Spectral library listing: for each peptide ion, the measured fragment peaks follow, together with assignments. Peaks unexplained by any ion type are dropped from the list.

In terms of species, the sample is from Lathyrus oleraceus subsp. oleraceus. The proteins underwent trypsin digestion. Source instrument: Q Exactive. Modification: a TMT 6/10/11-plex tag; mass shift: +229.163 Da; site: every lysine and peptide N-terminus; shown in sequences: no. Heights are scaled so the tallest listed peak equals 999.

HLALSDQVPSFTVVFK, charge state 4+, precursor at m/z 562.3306
110.071/12 (immonium H)
120.081/436 (immonium F)
157.097/114 (internal PS-CO)
167.082/138 (internal PS-H2O)
173.129/69 (internal LS-CO)
175.071/17 (internal SD-CO)
185.092/194 (internal PS)
185.128/12 (internal LA)
197.129/10 (internal VP)
201.123/53 (internal LS)
203.066/57 (internal SD)
207.113/36 (internal SF-CO)
221.128/16 (internal FT-CO)
230.170/286 (intact tag)
231.113/39 (internal FT-H2O)
235.108/16 (internal SF)
244.093/53 (internal DQ)
249.123/26 (internal FT)
313.114/13 (internal SDQ-H2O)
314.150/93 (internal PSF-H2O)
318.145/91 (internal SFT-H2O)
331.125/57 (internal SDQ)
332.160/40 (internal PSF)
336.155/12 (internal SFT)
339.234/54 (a1)
359.249/11 (y1-NH3)
367.229/455 (b1)
376.275/508 (y1)
433.208/45 (internal PSFT)
444.208/14 (internal LSDQ)
452.319/45 (a2)
480.313/408 (b2)
523.344/999 (y2)
551.350/749 (b3)
622.412/490 (y3)
636.438/57 (a4)
664.434/417 (b4)
721.481/88 (y4)
733.454/34 (b5-H2O)
751.467/189 (b5)
822.529/50 (y5)
848.482/135 (y13^2)
866.493/761 (b6)
966.556/164 (a7)
976.536/88 (b7-H2O)
994.552/939 (b7)
1065.629/78 (a8)
1075.608/15 (b8-H2O)
1093.621/324 (b8)
Match confidence: 99%

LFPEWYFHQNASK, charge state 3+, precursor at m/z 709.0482
110.072/921 (immonium H)
120.081/315 (immonium F)
136.076/412 (immonium Y)
159.092/424 (immonium W)
199.108/23 (internal PE-CO)
227.103/107 (internal PE)
230.170/999 (intact tag)
243.109/22 (internal QN)
257.139/60 (internal FH-CO)
266.125/119 (internal HQ)
285.134/105 (internal FH)
315.259/219 (a1)
343.254/503 (b1)
376.275/373 (y1)
379.721/37 (y5-H2O^2)
413.183/61 (internal PEW)
445.297/42 (y2-H2O)
457.257/26 (y6^2)
462.329/122 (a2)
463.307/352 (y2)
490.323/730 (b2)
516.334/21 (y3-H2O)
534.346/328 (y3)
576.245/38 (internal PEWY)
587.377/42 (b3)
630.381/32 (y4-H2O)
631.361/56 (y4-NH3)
648.388/405 (y4)
688.422/172 (a4)
716.417/918 (b4)
758.441/41 (y5-H2O)
759.425/187 (y5-NH3)
776.446/333 (y5)
874.503/282 (a5)
902.497/482 (b5)
913.503/98 (y6)
1037.566/96 (a6)
1065.559/258 (b6)
1184.641/52 (a7)
1212.627/81 (b7)
Match confidence: 99%